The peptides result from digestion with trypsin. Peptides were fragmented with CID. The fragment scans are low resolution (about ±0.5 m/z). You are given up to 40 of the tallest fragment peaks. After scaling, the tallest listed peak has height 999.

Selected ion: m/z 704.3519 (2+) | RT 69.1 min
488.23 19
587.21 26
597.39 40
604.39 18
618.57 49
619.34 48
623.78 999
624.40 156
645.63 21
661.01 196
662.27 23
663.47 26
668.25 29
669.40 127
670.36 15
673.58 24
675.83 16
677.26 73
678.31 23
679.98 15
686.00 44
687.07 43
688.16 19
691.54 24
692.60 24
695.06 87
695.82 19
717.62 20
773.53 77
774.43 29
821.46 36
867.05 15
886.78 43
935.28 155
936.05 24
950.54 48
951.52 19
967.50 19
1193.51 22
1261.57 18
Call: DVDGAESFVEVLK - probable
Elemental formula: C62H98N14O23 | Bonds covered: 4 of 12 | Neutral mass: 1406.689 Da | Residues the ladder does not order: D1-V2, D3-A5, S7-L12
Peak assignments:
ion	m/z
b6	587.21
y11++	597.39
prec-H2O++	695.06
y8	950.54
y8 iso1	951.52
y11	1193.51
b12	1261.57